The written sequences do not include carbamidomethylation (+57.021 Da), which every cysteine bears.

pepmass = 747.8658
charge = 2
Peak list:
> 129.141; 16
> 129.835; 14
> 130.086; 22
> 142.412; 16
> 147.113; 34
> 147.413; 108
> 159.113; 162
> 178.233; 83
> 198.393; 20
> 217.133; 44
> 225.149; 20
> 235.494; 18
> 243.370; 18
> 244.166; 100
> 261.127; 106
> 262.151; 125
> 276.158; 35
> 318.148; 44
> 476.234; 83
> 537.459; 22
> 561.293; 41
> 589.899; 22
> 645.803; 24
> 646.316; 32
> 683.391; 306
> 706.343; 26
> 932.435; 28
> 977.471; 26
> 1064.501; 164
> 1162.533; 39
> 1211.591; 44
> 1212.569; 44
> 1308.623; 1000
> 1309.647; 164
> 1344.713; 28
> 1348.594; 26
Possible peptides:
  SVPFSMREPSTEK, confident, 99%
Elemental formula: C64H103N17O22S
Calculated mass: 1493.7184 Da
Matched intensity: 51%
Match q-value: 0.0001
Protein match: Uncharacterized protein LOC113492256 (LOC113492256, A0A7E5VB19)
Species: Trichoplusia ni
Residues the ladder does not order: S1-V2, M6-E8, P9-T11
Assigned peaks: 1308.623 y11 | 1064.501 y9 | 159.113 a2 | 1211.591 y10 | 561.293 y5 | 276.158 y2 | 147.113 y1 | 1348.594 b12 | 977.471 y8 | 645.803 y11-H2O^2+ | 130.086 y1-NH3

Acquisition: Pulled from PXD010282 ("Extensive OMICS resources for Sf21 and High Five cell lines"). Species listed for the study: Spodoptera frugiperda and Trichoplusia ni. Conditions of this sample: strain: High Five; material: cells; extract: tryptic peptides, high pH reversed-phase prefractionated; method: MaxQuant Andromeda peak list, HCD FTMS. Digestion protease: trypsin. Note that fragments of known charge are reported as if singly charged.